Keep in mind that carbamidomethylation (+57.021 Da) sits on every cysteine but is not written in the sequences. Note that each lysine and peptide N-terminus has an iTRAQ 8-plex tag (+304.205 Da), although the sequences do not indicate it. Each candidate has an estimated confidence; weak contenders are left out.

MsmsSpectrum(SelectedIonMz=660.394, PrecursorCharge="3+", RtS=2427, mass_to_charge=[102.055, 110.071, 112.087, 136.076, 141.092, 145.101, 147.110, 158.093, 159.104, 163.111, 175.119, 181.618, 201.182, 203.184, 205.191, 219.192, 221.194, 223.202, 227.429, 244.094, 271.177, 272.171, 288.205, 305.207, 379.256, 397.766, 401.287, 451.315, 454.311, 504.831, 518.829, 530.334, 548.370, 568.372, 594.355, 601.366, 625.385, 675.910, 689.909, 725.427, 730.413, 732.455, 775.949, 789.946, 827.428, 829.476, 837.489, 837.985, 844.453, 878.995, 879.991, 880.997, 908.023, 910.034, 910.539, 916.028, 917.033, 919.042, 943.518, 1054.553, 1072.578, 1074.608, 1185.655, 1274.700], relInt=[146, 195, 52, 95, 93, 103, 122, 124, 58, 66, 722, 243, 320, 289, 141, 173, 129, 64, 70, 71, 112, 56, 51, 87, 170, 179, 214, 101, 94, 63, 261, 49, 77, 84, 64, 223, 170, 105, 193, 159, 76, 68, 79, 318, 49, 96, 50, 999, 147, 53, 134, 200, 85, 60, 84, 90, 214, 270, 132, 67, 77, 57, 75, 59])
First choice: no reliable match

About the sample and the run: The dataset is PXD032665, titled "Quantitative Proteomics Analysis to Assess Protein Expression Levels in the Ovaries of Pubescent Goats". The sample was prepared from Capra hircus. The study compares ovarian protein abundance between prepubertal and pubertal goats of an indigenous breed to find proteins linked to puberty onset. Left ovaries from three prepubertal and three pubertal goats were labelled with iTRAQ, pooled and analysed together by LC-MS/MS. Sample details: strain: Anhui white goat; material: ovary; itraq mix: prepubertal and pubertal ovaries. Peptides were generated by digestion with trypsin. Measured on Q Exactive HF.